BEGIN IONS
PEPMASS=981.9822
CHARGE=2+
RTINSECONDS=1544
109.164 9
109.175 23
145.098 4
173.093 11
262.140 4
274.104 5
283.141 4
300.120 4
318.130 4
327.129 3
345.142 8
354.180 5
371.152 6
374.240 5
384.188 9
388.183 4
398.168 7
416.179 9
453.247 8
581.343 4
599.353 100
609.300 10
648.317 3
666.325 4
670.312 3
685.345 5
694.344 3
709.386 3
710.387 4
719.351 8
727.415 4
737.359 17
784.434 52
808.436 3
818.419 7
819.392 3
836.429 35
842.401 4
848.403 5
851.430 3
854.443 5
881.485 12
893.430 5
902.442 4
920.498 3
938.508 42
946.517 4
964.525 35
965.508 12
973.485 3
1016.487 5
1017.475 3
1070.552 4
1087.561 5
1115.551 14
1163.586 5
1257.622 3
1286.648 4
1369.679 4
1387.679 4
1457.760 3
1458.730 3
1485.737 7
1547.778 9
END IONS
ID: ATGDAPFAERVPSSVSETAA
Assignment confidence: fairly confident
Modifications: none
Molecular formula: C83H131N23O32
Calculated monoisotopic mass: 1961.9330 Da
Intensity explained: 17%
Cleavages seen: 7 of 19
Source protein: Glutathione-regulated potassium-efflux system protein KefB, putative (DVU_2302, Q729P8)
Marked peaks:
145.098 a2
173.093 b2
262.140 y3
327.129 b4-H2O
345.142 b4
388.183 a5
398.168 b5-H2O
416.179 b5
842.401 b17-H2O++
848.403 y9
893.430 b18-NH3++
1016.487 b10
1087.561 a11
1115.551 b11
1485.737 b15
1547.778 y15

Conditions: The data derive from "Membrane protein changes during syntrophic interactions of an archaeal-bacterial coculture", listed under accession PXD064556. Species in the dataset: Nitratidesulfovibrio vulgaris str. Hildenborough and Methanococcus maripaludis S2. Sample details: material: whole cells; medium: CCMA medium, anaerobic, 37 °C; time: stationary phase. Digestion of the proteins employed trypsin. For these measurements the instrument was Orbitrap Exploris 480 and fragmentation was done by HCD.